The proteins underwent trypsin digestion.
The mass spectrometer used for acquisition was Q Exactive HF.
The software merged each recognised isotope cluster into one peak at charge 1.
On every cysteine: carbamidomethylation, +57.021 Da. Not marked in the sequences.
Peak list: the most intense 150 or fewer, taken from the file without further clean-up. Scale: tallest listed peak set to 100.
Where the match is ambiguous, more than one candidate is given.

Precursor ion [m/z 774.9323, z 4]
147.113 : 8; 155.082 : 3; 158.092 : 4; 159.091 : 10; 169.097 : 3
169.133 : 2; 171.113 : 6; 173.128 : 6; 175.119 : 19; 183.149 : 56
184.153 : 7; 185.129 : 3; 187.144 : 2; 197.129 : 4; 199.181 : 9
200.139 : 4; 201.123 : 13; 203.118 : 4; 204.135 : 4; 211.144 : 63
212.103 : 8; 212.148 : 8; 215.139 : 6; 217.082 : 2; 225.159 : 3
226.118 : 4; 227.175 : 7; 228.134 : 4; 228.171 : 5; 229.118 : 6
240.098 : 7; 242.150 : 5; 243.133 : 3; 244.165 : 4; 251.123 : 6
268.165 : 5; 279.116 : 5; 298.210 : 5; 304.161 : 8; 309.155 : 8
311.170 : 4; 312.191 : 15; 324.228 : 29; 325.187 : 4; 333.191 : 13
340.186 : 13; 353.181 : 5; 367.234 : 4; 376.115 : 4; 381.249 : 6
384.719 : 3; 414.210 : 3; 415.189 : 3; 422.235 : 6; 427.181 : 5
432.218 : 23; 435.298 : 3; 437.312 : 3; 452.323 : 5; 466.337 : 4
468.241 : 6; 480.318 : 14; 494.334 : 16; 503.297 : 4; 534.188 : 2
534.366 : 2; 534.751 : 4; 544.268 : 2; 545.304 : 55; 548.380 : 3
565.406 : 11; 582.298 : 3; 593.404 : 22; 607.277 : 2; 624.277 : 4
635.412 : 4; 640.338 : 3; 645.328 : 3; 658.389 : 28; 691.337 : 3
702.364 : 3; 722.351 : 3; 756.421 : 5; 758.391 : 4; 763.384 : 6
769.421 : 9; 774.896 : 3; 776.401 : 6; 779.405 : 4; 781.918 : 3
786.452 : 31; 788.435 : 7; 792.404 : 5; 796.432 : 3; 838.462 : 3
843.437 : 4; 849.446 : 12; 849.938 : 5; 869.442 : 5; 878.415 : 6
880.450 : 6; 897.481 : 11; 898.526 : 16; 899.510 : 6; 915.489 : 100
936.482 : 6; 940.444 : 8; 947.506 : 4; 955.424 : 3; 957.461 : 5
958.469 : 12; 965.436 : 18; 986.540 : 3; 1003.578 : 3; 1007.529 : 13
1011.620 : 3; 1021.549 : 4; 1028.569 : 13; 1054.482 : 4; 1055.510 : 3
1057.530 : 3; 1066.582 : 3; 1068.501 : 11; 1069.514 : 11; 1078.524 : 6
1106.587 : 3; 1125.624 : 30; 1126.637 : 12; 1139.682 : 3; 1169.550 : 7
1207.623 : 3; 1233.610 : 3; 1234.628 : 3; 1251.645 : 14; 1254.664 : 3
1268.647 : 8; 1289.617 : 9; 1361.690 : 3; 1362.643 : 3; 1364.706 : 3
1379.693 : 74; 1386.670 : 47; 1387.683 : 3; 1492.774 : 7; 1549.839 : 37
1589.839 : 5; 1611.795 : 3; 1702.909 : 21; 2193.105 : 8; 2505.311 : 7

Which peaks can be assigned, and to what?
{"175.119": "y1+ +R", "304.161": "y2+ +E", "432.218": "y3+ +Q", "545.304": "y4+ +L", "658.389": "y5+ +L", "786.452": "y6+ +Q", "915.489": "y7+ +E", "1028.569": "y8+ +I", "1125.624": "y9+ +P", "171.113": "b2+ +LG", "367.234": "b4+ +VP", "480.318": "b5+ +L", "593.404": "b6+ +L", "986.540": "b19++", "158.092": "y1-NH3+", "414.210": "y3-H2O+", "415.189": "y3-NH3+", "769.421": "y6-NH3+", "384.719": "y6-H2O++", "897.481": "y7-H2O+", "1364.706": "y11-H2O+", "452.323": "a5+", "565.406": "a6+", "312.191": "int(PLT)", "324.228": "int(PLL)", "340.186": "int(PIE)", "437.312": "int(LLPL)", "534.366": "int(PLLPL)", "635.412": "int(PLLPLT)", "1126.637": "y9+ isotope"}

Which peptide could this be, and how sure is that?
#1 LGVPLLPLTPAIYHGATEQPIEQLLQER	98%

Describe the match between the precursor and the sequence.
With a calculated m/z of 774.9328, the error comes to -0.6 ppm.

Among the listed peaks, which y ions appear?
y1, y2, y3, y4, y5, y6, y7, y8 and y9.

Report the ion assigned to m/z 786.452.
The signal at m/z 786.452 is annotated y6+: the last 6 residues (QLLQER), charge 1+.